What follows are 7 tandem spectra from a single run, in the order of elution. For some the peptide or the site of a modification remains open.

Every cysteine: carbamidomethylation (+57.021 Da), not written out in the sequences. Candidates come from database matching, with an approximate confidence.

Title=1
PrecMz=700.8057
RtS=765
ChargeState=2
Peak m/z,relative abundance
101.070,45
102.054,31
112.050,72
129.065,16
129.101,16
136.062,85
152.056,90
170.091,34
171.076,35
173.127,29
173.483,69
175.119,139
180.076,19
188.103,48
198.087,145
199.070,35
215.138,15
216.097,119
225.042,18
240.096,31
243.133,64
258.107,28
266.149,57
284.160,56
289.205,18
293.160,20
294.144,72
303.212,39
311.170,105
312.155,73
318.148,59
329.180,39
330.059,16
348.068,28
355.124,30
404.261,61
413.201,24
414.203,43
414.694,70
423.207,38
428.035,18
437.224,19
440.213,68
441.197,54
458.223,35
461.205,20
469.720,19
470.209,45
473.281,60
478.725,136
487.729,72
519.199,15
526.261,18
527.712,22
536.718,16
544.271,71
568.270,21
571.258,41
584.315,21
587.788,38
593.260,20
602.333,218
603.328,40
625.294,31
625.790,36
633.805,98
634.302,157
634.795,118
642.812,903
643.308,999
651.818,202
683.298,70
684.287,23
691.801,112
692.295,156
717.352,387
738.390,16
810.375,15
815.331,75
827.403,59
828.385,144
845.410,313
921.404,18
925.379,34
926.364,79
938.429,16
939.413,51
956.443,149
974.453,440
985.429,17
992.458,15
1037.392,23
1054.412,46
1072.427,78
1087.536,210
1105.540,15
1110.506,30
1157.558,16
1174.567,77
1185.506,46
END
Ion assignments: y1 +R = 175.119 | y2 +K = 303.212 | y3 +T = 404.261 | y4 +S(ph) = 571.258 | y6 +DE = 815.331 | y8 +EQ = 1072.427 | y8^2+ = 536.718 | y9 +I = 1185.506 | y9^2+ = 593.260 | b2 +QS = 216.097 | b3 +I = 329.180 | b4 +E = 458.223 | y4-H3PO4 = 473.281 | y6-H3PO4 = 717.352 | y7-H3PO4 = 845.410 | y7-H2O = 925.379 | y7-NH3 = 926.364 | y7-H3PO4^2+ = 423.207 | y8-H3PO4 = 974.453 | y8-H2O = 1054.412 | y8-H3PO4^2+ = 487.729 | y8-H2O^2+ = 527.712 | y9-H3PO4 = 1087.536 | y9-H3PO4^2+ = 544.271 | y10-H3PO4 = 1174.567 | y10-H3PO4^2+ = 587.788 | b2-H2O = 198.087 | b2-NH3 = 199.070 | b3-H2O = 311.170 | b3-NH3 = 312.155 | b4-H2O = 440.213 | b4-NH3 = 441.197 | b5-H2O = 568.270 | b6-H2O = 683.298 | b6-NH3 = 684.287 | a1 = 101.070 | a2 = 188.103 | precursor-H3PO4^2+ = 651.818 | precursor-H2O^2+ = 691.801 | precursor-NH3^2+ = 692.295 | internal-IE-CO = 215.138 | internal-EQ-H2O = 240.096 | internal-IE = 243.133 | internal-EQ = 258.107 | Imm-E = 102.054
Best candidate: QSIEQDES(ph)TKR, 95%
Calculated mass: 1399.5981 Da; Precursor error: -0.9 ppm; Matched intensity: 47%; Bonds covered: 8 of 10; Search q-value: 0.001; Source protein: YlbF family regulator (K1I37_18225, T0C4L8); Position in protein: 28-38; Neutral mass: 1399.597 Da; Order not shown by the fragments: Q1-S2, D6-E7

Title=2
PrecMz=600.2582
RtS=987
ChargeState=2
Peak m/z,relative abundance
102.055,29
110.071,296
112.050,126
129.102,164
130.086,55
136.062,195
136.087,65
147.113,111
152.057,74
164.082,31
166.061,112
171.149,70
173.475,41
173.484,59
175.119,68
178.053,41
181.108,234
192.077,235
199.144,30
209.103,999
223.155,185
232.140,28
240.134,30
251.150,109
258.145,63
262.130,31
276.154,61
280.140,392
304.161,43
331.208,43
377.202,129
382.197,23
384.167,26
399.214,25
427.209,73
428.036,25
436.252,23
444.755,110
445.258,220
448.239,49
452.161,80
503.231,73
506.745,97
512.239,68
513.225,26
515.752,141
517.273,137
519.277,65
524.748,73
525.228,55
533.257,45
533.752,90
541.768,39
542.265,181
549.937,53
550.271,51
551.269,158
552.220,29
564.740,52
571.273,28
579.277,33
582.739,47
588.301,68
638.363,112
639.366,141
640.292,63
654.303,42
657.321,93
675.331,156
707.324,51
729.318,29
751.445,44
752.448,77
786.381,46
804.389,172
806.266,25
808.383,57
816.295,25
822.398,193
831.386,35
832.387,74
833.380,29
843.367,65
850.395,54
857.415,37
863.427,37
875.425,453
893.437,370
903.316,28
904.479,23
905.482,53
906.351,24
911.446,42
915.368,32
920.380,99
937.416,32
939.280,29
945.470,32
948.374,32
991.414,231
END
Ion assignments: y1 +K = 147.113 | y2 +E = 276.154 | y3 +T = 377.202 | y4 +A = 448.239 | y5 +A = 519.277 | y8 +FSS(ph) = 920.380 | y9 +A = 991.414 | y10^2+ +H = 564.740 | b2 +AH = 209.103 | b3 +A = 280.140 | b4 +F = 427.209 | y1-H2O = 129.102 | y1-NH3 = 130.086 | y2-H2O = 258.145 | y6-H3PO4 = 588.301 | y7-H3PO4 = 675.331 | y8-H3PO4 = 822.398 | y9-H3PO4 = 893.437 | y10-H3PO4^2+ = 515.752 | b3-H2O = 262.130 | b7-H3PO4 = 654.303 | b9-H2O = 906.351 | a2 = 181.108 | a4 = 399.214 | precursor-H3PO4^2+ = 551.269 | Imm-E = 102.055 | Imm-H = 110.071
Best candidate: AHAFSS(ph)AATEK, 80%; or AHAFS(ph)SAATEK, 20%
The peaks do not settle the modification site.
Source protein: Large ribosomal subunit protein uL15 (rplO, T0D2R8); Position in protein: 126-136; Neutral mass: 1198.502 Da

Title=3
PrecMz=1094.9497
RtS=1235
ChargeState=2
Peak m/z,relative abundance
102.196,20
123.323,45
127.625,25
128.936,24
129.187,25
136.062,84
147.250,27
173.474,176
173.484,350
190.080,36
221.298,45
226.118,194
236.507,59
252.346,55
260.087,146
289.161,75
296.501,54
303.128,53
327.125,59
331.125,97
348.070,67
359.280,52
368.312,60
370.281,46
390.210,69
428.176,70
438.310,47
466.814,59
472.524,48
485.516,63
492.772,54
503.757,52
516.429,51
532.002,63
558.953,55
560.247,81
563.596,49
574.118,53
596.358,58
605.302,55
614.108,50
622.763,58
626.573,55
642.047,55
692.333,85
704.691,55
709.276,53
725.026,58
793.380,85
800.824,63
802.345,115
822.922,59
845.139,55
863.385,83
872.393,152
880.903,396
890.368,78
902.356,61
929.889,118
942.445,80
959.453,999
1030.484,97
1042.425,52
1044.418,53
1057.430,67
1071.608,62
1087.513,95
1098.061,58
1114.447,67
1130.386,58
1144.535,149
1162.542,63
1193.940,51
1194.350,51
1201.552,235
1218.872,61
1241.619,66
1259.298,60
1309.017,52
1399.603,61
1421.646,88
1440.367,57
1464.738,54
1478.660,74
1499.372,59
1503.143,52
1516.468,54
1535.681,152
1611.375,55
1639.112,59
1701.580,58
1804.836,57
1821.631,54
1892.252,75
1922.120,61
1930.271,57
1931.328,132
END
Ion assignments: y2 +NR = 289.161 | y3 +T = 390.210 | y5 +TN = 605.302 | y6 +S = 692.333 | y7 +T = 793.380 | y9 +PS(ph) = 1057.430 | y19^2+ = 929.889 | b3 +GSD = 260.087 | b4 +A = 331.125 | b5 +P = 428.176 | b10 = 890.368 | y9-H3PO4 = 959.453 | y10-H3PO4 = 1030.484 | y11-H3PO4 = 1087.513 | y12-H3PO4 = 1144.535 | y13-H3PO4 = 1201.552 | y15-H3PO4 = 1421.646 | y16-H3PO4 = 1478.660 | y17-H3PO4 = 1535.681 | y19-H3PO4^2+ = 880.903 | b14-H2O = 1114.447 | a4 = 303.128 | internal-PQ = 226.118 | internal-PQGGGY = 560.247
Best candidate: GSDAPQGGGYGGGAPS(ph)TSTNTNR, 95%
Calculated mass: 2187.8818 Da; Precursor error: +1.4 ppm; Matched intensity: 44%; Bonds covered: 10 of 22; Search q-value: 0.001; Source protein: Single-stranded DNA-binding protein (ssb, T0D9D7); Position in protein: 106-128; Neutral mass: 2187.885 Da; Order not shown by the fragments: G1-D3, Q6-Y10, G11-A14, P15-S16, T19-N20, N22-R23

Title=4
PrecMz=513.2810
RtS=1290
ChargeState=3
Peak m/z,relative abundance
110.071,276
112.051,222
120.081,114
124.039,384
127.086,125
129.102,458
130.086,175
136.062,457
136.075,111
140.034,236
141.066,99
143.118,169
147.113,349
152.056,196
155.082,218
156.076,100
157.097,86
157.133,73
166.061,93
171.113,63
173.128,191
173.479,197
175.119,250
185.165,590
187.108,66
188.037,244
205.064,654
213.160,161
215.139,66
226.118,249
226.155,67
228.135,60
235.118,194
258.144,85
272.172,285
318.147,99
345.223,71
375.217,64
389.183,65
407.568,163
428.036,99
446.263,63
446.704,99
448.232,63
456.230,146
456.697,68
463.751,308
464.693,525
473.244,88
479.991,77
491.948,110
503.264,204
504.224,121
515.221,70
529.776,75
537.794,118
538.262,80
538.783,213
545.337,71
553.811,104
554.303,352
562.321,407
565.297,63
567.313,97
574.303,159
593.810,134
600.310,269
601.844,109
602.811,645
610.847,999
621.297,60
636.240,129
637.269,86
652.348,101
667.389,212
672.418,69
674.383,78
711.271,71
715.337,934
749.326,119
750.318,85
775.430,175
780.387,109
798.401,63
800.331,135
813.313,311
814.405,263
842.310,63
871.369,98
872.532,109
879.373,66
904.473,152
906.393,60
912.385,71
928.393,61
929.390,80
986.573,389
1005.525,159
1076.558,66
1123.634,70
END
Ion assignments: y1 +K = 147.113 | y6 = 672.418 | y8 +SL = 872.532 | y9 +N = 986.573 | y10 +H = 1123.634 | y10^2+ = 562.321 | y11^2+ +P = 610.847 | y11^3+ = 407.568 | y12^2+ +L = 667.389 | b2 +GM(ox) = 205.064 | b3 +L = 318.147 | y1-H2O = 129.102 | y1-NH3 = 130.086 | y10-NH3^2+ = 553.811 | y11-H2O^2+ = 601.844 | b2-CH4SO = 141.066 | precursor-CH4SO^3+ = 491.948 | internal-SLG = 258.144 | Imm-H = 110.071
Best candidate: GM(ox)LPHNSLGRAQLK, 99%
Calculated mass: 1536.8195 Da; Precursor error: +1.1 ppm; Matched intensity: 27%; Bonds covered: 7 of 13; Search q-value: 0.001; Source protein: Large ribosomal subunit protein uL13 (rplM, T0D837); Position in protein: 108-121; Neutral mass: 1536.821 Da; Order not shown by the fragments: G1-M2, S7-L8, G9-L13

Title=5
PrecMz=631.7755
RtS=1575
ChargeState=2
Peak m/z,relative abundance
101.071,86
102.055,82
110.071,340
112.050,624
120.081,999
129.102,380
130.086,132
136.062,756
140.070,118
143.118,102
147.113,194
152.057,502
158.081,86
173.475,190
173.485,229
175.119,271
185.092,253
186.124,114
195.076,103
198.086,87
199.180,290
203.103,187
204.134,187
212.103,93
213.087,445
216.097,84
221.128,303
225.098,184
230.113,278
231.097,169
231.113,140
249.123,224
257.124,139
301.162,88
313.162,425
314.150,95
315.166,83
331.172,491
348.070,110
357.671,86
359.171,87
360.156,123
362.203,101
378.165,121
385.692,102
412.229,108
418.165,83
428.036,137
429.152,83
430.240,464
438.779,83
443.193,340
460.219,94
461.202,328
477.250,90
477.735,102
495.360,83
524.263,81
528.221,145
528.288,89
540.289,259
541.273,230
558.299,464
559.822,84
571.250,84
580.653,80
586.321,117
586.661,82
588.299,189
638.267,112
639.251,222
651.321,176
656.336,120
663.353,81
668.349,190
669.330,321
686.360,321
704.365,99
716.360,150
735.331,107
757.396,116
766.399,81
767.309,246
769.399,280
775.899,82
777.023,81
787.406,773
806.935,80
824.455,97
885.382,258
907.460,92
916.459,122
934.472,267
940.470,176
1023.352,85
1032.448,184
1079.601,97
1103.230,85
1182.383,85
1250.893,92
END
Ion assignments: y1 +R = 175.119 | y3 +SS(ph) = 429.152 | y4 +V = 528.221 | y7 +TQQ = 885.382 | y7^2+ = 443.193 | y8 +F = 1032.448 | b2 +ET = 231.097 | b3 +F = 378.165 | b6 +TQQ = 735.331 | y3-H3PO4 = 331.172 | y4-H3PO4 = 430.240 | y5-H3PO4 = 558.299 | y5-H2O = 638.267 | y5-NH3 = 639.251 | y6-H3PO4 = 686.360 | y6-NH3 = 767.309 | y7-H3PO4 = 787.406 | y8-H3PO4 = 934.472 | b2-H2O = 213.087 | b3-H2O = 360.156 | b4-H2O = 461.202 | a1 = 102.055 | a2 = 203.103 | internal-QVS = 315.166 | Imm-Q = 101.071 | Imm-F = 120.081
Best candidate: ETFTQQVSS(ph)R, 80%; or ETFTQQVS(ph)SR, 15%
The peaks do not settle the modification site.
Source protein: MFS transporter (K1I37_19935, T0DTS6); Position in protein: 467-476; Neutral mass: 1261.536 Da

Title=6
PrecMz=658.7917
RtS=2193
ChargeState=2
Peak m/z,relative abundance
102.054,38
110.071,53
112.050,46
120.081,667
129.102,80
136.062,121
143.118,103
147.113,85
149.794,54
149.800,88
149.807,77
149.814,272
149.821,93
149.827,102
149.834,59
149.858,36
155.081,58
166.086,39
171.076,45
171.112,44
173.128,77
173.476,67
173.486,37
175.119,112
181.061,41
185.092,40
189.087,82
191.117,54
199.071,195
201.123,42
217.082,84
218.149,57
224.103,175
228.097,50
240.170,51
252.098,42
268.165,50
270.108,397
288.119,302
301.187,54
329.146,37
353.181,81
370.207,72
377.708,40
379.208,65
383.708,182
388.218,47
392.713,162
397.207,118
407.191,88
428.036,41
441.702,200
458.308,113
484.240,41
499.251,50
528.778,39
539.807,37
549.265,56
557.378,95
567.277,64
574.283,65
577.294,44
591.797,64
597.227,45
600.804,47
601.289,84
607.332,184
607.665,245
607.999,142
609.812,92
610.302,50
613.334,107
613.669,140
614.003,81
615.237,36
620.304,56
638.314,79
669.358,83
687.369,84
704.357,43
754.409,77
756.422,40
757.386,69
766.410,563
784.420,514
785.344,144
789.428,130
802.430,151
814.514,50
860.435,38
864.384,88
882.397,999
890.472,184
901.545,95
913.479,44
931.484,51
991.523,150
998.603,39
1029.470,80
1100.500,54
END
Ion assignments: y1 +K = 147.113 | y2 +A = 218.149 | y5 +EST(ph) = 615.237 | y7 +GI = 785.344 | y8 +P = 882.397 | y8^2+ = 441.702 | y9 +F = 1029.470 | y10 +A = 1100.500 | b2 +ES = 217.082 | b3 +A = 288.119 | y1-H2O = 129.102 | y2-NH3 = 201.123 | y3-H3PO4 = 301.187 | y4-H3PO4 = 388.218 | y5-H2O = 597.227 | y7-H3PO4 = 687.369 | y8-H3PO4 = 784.420 | y8-H2O = 864.384 | y8-H3PO4^2+ = 392.713 | y9-H3PO4 = 931.484 | b2-H2O = 199.071 | b3-H2O = 270.108 | a1 = 102.054 | a2 = 189.087 | internal-GI-CO = 143.118 | internal-PG = 155.081 | internal-GI = 171.112 | internal-PGI = 268.165 | internal-PGIE = 397.207 | internal-PGIES = 484.240 | Imm-F = 120.081
Best candidate: ESAFPGIEST(ph)AK, 80%; or ESAFPGIES(ph)TAK, 20%
The peaks do not settle the modification site.
Source protein: Dihydrolipoyl dehydrogenase (lpdA, T0BQL0); Position in protein: 70-81; Neutral mass: 1315.569 Da

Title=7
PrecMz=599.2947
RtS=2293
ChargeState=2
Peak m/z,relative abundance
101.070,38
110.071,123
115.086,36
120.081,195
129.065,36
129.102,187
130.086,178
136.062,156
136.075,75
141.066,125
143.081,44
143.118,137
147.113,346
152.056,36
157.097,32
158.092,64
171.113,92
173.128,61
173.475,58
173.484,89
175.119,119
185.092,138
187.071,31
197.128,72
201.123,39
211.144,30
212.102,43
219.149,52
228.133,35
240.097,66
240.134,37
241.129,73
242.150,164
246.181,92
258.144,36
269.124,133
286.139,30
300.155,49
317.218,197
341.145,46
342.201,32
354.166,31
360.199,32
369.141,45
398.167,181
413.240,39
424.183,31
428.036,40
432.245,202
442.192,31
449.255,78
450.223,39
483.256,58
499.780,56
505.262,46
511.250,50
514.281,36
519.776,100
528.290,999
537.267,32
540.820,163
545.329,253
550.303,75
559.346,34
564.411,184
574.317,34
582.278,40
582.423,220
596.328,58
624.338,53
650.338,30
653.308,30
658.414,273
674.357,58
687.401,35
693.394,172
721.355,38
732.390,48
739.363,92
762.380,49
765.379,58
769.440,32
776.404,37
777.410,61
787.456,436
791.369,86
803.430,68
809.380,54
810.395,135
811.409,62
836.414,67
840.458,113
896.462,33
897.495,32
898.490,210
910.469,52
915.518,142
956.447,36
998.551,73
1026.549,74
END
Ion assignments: y1 +K = 147.113 | y2 +V = 246.181 | y3 +A = 317.218 | y4 +D = 432.245 | y5 +L = 545.329 | y6 +I = 658.414 | y7 +E = 787.456 | y8 +Q = 915.518 | y1-H2O = 129.102 | y1-NH3 = 130.086 | y7-H2O = 769.440 | y8-NH3 = 898.490 | y8-H2O^2+ = 449.255 | y9-H3PO4 = 998.551 | y9-H3PO4^2+ = 499.780 | b2-H3PO4 = 185.092 | b4-H3PO4 = 442.192 | precursor-H3PO4^2+ = 550.303 | internal-DAV = 286.139 | internal-LDA = 300.155 | internal-ILD = 342.201 | internal-ILDA = 413.240 | Imm-Q = 101.070
Best candidate: TT(ph)QEILDAVK, 75%; or T(ph)TQEILDAVK, 15%
The peaks do not settle the modification site.
Source protein: Large ribosomal subunit protein bL12 (rplL, T0BZS6); Position in protein: 2-11; Neutral mass: 1196.575 Da

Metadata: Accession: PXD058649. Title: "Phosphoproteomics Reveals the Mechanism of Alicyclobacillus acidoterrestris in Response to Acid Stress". Sample source (organism): Alicyclobacillus acidoterrestris. The study asks how the juice-spoilage bacterium Alicyclobacillus acidoterrestris responds to acid stress at the level of protein phosphorylation. Log-phase cells were moved into medium at pH 2.0, 2.5, 3.0 or 4.0 (control) for 20 or 60 minutes and analysed by quantitative phosphoproteomics. Cells ground in liquid nitrogen, lysed in urea buffer, TCA precipitated, trypsin digested, reduced and alkylated; phosphopeptides enriched; LC-MS/MS on Q Exactive HF. Sample conditions: material: cells; medium: AAM medium. Digestion: trypsin. The spectra come from Q Exactive HF, and fragmentation was by HCD.